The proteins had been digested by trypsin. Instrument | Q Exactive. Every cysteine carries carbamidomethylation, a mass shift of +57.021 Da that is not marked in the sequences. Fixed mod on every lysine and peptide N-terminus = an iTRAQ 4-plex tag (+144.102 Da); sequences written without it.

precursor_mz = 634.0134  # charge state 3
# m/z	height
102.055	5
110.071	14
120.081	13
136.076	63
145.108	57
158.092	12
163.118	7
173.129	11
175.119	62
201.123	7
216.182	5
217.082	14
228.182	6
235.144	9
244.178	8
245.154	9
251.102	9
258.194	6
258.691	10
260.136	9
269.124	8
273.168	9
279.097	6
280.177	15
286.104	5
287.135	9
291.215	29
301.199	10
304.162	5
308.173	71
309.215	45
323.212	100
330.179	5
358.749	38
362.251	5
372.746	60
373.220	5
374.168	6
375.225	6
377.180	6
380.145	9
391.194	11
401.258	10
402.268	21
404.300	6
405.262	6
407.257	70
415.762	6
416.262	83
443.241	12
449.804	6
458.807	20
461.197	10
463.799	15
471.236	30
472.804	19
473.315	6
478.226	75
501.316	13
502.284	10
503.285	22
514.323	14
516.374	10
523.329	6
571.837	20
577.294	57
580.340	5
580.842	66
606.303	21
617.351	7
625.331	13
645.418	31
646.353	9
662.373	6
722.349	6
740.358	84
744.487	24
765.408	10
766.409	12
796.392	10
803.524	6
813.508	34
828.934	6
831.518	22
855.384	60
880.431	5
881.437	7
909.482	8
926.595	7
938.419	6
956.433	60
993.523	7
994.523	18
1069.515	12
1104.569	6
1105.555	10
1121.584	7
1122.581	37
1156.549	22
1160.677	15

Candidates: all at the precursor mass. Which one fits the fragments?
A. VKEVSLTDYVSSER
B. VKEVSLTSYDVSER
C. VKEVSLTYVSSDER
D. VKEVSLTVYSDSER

Which one? A, VKEVSLTDYVSSER.

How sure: 0.99
What each peak is: 175.119 y1 | 304.162 y2 | 391.194 y3 | 478.226 y4 | 577.294 y5 | 740.358 y6 | 855.384 y7 | 956.433 y8 | 1069.515 y9 | 1156.549 y10 | 828.934 y13 2+ | 244.178 b1 | 516.374 b2 | 258.691 b2 2+ | 645.418 b3 | 323.212 b3 2+ | 744.487 b4 | 372.746 b4 2+ | 831.518 b5 | 416.262 b5 2+ | 472.804 b6 2+ | 523.329 b7 2+ | 1160.677 b8 | 580.842 b8 2+ | 662.373 b9 2+ | 158.092 y1-NH3 | 287.135 y2-NH3 | 374.168 y3-NH3 | 461.197 y4-NH3 | 722.349 y6-H2O | 938.419 y8-H2O | 813.508 b5-H2O | 407.257 b5-H2O 2+ | 926.595 b6-H2O | 463.799 b6-H2O 2+ | 514.323 b7-H2O 2+ | 571.837 b8-H2O 2+ | 216.182 a1 | 803.524 a5 | 173.129 int SL-CO | 201.123 int SL | 217.082 int TD | 251.102 int DY-CO | 279.097 int DY | 380.145 int TDY | 501.316 int KEV | 102.055 imm(E) | 136.076 imm(Y) | 145.108 intact tag